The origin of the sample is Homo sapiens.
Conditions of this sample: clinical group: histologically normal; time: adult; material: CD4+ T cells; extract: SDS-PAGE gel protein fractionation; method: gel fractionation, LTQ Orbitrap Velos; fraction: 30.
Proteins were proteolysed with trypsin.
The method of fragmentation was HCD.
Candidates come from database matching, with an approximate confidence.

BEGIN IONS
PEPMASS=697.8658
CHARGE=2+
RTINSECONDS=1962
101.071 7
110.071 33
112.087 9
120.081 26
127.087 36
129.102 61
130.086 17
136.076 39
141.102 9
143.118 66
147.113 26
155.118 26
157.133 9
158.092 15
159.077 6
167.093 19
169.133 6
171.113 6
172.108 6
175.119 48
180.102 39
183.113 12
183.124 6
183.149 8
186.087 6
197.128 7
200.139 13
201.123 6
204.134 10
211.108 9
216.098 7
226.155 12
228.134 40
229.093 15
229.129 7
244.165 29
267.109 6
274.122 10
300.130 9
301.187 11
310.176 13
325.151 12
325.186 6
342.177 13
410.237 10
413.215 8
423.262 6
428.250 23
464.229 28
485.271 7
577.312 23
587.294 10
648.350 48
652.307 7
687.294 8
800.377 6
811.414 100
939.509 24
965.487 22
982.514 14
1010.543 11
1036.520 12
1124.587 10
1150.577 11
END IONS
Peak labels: 175.119 y1, 464.229 y4, 577.312 y5, 648.350 y6, 811.414 y7, 982.514 y8, 228.134 b2, 342.177 b3, 413.215 b4, 158.092 y1-17, 229.129 y2-17, 965.487 y8-17, 1036.520 y9-17, 1150.577 y10-17, 211.108 b2-17, 325.151 b3-17, 200.139 a2, 300.130 internal NNA, 112.087 imm R-17, 136.076 imm Y
First choice: LNNAK[+43.0058]YAISMAR (confidence 0.99)
Formula: C59H99N19O18S | Calculated monoisotopic mass: 1393.7136 Da | Mass error: +2.5 ppm | Explained intensity: 41% | Bonds covered: 8 of 11 | Source protein: Plastin-2 (LCP1, P13796) | Protein's organism: Homo sapiens | Order not shown by the fragments: L1-N2, S9-A11